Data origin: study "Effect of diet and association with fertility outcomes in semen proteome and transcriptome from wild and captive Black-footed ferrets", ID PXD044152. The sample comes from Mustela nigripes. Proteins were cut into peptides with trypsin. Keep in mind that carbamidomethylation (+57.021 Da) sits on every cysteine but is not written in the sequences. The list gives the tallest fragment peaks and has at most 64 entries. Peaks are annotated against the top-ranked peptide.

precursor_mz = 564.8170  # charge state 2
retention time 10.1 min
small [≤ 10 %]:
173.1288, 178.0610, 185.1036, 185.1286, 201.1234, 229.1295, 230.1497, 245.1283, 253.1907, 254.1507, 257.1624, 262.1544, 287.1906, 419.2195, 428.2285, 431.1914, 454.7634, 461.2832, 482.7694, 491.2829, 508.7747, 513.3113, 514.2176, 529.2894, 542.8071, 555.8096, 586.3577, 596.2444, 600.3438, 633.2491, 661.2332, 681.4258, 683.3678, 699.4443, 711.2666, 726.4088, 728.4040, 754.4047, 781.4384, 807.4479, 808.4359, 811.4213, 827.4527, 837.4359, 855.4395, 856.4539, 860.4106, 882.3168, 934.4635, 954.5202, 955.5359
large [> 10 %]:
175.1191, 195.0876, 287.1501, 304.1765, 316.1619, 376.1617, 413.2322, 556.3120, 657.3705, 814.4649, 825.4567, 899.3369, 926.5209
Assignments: 175.12 [y1 +R] | 600.34 [y6] | 657.37 [y7 +G] | 728.40 [y8 +A] | 825.46 [y9 +P] | 413.23 [y9^2] | 491.28 [y10^2 +R] | 304.18 [b2 +FR] | 529.29 [b5 +PAG] | 683.37 [b7 +PG] | 754.40 [b8 +A] | 855.44 [b9 +T] | 428.23 [b9^2] | 954.52 [b10 +V] | 257.16 [y2-NH3] | 807.45 [y9-H2O] | 808.44 [y9-NH3] | 482.77 [y10-NH3^2] | 287.15 [b2-NH3] | 837.44 [b9-H2O] | 419.22 [b9-H2O^2] | 726.41 [a8] | 827.45 [a9] | 926.52 [a10] | 555.81 [precursor-H2O^2] | 556.31 [precursor-NH3^2] | 173.13 [int. TV-CO] | 201.12 [int. TV]
Sequences that fit:
1) FRPAGPGATVR (99%)
Modifications: none
Monoisotopic mass: 1127.6200 Da
Explained intensity: 66%
Cleavages seen: 9 of 10
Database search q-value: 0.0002
Protein match: NAD(P)(+)--arginine ADP-ribosyltransferase (ART1, M3YG52)
Residues: 185-195
Observed mass: 1127.619 Da